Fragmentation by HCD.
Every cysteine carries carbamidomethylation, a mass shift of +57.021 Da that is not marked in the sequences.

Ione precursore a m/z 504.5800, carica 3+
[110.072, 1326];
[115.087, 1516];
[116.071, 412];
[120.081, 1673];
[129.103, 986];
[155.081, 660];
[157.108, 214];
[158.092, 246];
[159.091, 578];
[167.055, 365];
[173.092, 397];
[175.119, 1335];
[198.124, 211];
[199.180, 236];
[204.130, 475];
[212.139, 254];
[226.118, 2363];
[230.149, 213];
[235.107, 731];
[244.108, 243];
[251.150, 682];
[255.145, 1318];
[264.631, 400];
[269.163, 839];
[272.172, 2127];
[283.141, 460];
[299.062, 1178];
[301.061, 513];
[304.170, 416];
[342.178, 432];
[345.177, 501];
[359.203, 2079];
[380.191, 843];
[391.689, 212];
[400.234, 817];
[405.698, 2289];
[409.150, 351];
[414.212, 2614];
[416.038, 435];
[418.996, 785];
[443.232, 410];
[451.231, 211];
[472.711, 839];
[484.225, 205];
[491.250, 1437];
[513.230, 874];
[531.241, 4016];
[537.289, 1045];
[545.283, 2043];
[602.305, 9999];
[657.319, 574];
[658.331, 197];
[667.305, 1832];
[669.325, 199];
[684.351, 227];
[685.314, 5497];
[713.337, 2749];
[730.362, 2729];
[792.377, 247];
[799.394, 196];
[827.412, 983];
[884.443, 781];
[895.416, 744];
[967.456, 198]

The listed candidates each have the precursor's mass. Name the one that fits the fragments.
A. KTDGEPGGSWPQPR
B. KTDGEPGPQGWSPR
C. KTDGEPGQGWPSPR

Answer: B
b and y ions matched to peaks: 12 for A, 18 for B and 12 for C.

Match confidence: secure
Annotated peaks: 155.08 -> int. PG; 157.11 -> y1-H2O; 158.09 -> y1-NH3; 159.09 -> imm W; 173.09 -> b3 2+; 175.12 -> y1; 198.12 -> int. PQ-CO; 212.14 -> b2-H2O; 226.12 -> int. PQ; 230.15 -> b2; 244.11 -> int. GW; 255.15 -> y2-NH3; 264.63 -> y4-NH3 2+; 272.17 -> y2; 283.14 -> int. GPQ; 342.18 -> y3-NH3; 345.18 -> b3; 359.20 -> y3; 380.19 -> int. PGPQ; 391.69 -> b8 2+; 405.70 -> y7-NH3 2+; 414.21 -> y7 2+; 484.23 -> b10 2+; 491.25 -> y9 2+; 513.23 -> b5-H2O; 531.24 -> b5; 545.28 -> y4; 602.31 -> y5; 657.32 -> a7; 667.31 -> b7-H2O; 685.31 -> b7; 713.34 -> y6-NH3; 730.36 -> y6; 827.41 -> y7; 884.44 -> y8; 967.46 -> b10